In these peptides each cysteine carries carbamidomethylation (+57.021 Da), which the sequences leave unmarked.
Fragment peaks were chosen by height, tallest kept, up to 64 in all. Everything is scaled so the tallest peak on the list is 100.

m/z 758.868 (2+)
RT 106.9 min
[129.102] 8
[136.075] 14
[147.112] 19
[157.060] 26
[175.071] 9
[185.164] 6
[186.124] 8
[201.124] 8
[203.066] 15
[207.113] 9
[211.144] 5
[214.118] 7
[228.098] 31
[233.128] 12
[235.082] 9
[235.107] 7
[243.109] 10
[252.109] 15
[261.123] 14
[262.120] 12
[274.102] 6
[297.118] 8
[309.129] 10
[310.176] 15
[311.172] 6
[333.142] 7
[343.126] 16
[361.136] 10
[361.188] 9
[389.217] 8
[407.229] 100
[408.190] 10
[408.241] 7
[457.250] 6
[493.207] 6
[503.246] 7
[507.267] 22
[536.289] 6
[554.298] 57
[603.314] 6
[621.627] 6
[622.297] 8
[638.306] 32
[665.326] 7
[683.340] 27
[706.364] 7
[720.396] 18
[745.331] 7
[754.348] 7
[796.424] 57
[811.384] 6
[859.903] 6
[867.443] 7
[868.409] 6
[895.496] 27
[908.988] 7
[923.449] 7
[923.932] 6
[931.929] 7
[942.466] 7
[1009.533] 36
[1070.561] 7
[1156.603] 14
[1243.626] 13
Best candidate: SSAS(+27.99)FNVIEFPYK (very low); else S(+27.99)SASFNVIEFPYK (very low); else SS(+27.99)ASFNVIEFPYK (very low); else (+27.99)-SSASFNVIEFPYK (very low)
Too few site-determining ions to place the modification firmly.
Protein's organism: Homo sapiens
Neutral mass: 1515.721 Da
Labelled peaks, assuming the first: 129.102: y(1)-H2O, 136.075: imm. Y, 147.112: y(1), 157.060: b(2)-H2O, 175.071: b(2), 186.124: internal NV-CO, 214.118: internal NV, 228.098: b(3)-H2O, 233.128: internal PY-CO, 261.123: internal PY, 262.120: internal FN, 274.102: internal SAS(+27.99), 310.176: y(2), 333.142: a(4), 343.126: b(4)-H2O, 361.136: b(4), 361.188: internal FNV, 389.217: y(3)-H2O, 407.229: y(3), 408.190: internal FPY, 536.289: y(4)-H2O, 554.298: y(4), 665.326: y(5)-H2O, 683.340: y(5), 796.424: y(6), 895.496: y(7), 1009.533: y(8), 1156.603: y(9)

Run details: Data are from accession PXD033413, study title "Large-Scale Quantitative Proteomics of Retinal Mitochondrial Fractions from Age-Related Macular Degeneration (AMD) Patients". Taxonomy: Homo sapiens. Conditions of this sample: material: retinal pigment epithelium, organelle-enriched fraction; clinical group: no AMD (Minnesota Grading System stage 1). The protease here was trypsin. The instrument was Orbitrap Fusion Lumos.